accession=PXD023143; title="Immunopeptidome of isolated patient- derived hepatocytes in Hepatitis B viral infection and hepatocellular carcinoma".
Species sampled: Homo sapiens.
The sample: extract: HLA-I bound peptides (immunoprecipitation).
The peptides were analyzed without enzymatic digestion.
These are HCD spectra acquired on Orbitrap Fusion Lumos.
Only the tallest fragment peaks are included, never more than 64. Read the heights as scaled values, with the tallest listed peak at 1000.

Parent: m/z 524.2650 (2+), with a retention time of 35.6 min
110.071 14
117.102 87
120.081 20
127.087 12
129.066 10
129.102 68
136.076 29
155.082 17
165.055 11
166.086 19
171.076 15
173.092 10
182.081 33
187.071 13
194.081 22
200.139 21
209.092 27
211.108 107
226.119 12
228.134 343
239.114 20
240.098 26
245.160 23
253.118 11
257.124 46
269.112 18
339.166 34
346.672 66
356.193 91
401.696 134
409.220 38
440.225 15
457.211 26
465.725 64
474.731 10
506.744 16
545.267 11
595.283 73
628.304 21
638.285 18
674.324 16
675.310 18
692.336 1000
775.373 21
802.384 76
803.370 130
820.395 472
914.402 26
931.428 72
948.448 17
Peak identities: 166.086 y1+ +F; 253.118 y2+ +S; 409.220 y3+ +R; 595.283 y5+ +GE; 692.336 y6+ +P; 346.672 y6++; 820.395 y7+ +Q; 948.448 y8+ +Q; 474.731 y8++; 228.134 b2+ +VQ; 356.193 b3+ +Q; 674.324 y6-H2O+; 675.310 y6-NH3+; 802.384 y7-H2O+; 803.370 y7-NH3+; 401.696 y7-H2O++; 931.428 y8-NH3+; 465.725 y8-H2O++; 211.108 b2-NH3+; 339.166 b3-NH3+; 200.139 a2+; 127.087 internal PG-CO; 155.082 internal PG; 187.071 internal GE; 226.119 internal QP; 257.124 internal QQ; 440.225 internal PGER; 120.081 imm F
Top hit: VQQPGERSF (very high, 99%)
Modifications: none; Precursor error: +0.9 ppm; Explained intensity: 84%; From protein: Unconventional myosin-Id (MYO1D, O94832); Observed mass: 1046.515 Da